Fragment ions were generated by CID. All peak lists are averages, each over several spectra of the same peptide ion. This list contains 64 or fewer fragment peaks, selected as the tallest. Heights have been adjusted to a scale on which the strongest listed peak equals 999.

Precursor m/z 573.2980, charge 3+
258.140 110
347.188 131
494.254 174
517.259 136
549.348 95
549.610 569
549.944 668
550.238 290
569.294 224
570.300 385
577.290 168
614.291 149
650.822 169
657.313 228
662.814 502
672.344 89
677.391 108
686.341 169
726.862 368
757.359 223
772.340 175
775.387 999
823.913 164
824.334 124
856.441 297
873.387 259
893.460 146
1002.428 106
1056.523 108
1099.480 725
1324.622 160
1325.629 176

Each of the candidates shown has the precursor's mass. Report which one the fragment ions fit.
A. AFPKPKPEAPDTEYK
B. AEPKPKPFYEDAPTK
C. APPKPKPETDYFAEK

Choose C, APPKPKPETDYFAEK.

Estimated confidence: 0.99
Interpreted peaks:
mz,ion
347.188,y3
494.254,y4
657.313,y5
772.340,y6
873.387,y7
1002.428,y8
1099.480,y9
550.238,y9(2+)
614.291,y10(2+)
1324.622,y11
662.814,y11(2+)
726.862,y12(2+)
775.387,y13(2+)
517.259,y13(3+)
823.913,y14(2+)
549.610,y14(3+)
686.341,b12(2+)
258.140,y2-18
677.391,PKPKPE internal
549.944,y14(3+) 13C
1325.629,y11 13C